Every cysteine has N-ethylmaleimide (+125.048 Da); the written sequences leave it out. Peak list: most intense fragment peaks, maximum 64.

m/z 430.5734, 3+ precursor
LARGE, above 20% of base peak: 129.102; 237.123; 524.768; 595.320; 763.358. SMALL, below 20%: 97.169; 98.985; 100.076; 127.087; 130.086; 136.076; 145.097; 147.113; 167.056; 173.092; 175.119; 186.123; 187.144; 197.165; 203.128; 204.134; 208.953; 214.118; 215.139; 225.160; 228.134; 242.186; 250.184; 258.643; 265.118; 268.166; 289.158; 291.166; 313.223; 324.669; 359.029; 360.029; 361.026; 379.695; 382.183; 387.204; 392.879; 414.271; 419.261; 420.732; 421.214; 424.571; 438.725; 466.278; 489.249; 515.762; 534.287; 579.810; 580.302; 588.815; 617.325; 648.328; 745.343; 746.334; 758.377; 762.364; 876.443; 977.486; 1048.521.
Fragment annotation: 129.102 y1-H2O | 130.086 y1-NH3 | 147.113 y1 | 186.123 y2-H2O | 204.134 y2 | 225.160 b2-NH3 | 242.186 b2 | 258.643 y5-H2O^2 | 291.166 y3 | 313.223 b3 | 324.669 y6^2 | 382.183 y7^2 | 392.879 y11^3 | 414.271 b4 | 419.261 y4 | 424.571 prec-H2O^3 | 438.725 y8^2 | 489.249 y9^2 | 515.762 y10-H2O^2 | 524.768 y10^2 | 534.287 y5 | 579.810 y11-H2O^2 | 580.302 y11-NH3^2 | 588.815 y11^2 | 648.328 y6 | 745.343 y7-H2O | 746.334 y7-NH3 | 763.358 y7 | 876.443 y8 | 977.486 y9 | 1048.521 y10
Proposed sequence: LKATIDNDKSGK
Reliability: confident, 99%
Competing matches: none close
Mods: none
Chemical formula: C54H96N16O20
Theoretical neutral mass: 1288.6987 Da
Explained intensity: 63%
Cleavages seen: 11 of 11
Residues whose order the peaks leave open: none

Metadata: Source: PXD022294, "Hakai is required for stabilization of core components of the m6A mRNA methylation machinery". Organism(s): Drosophila melanogaster. The sample: strain: S2R+; material: cells; genotype: control knockdown (lacZ dsRNA). Proteolysis: trypsin. Instrument: Q Exactive Plus; fragmentation: HCD.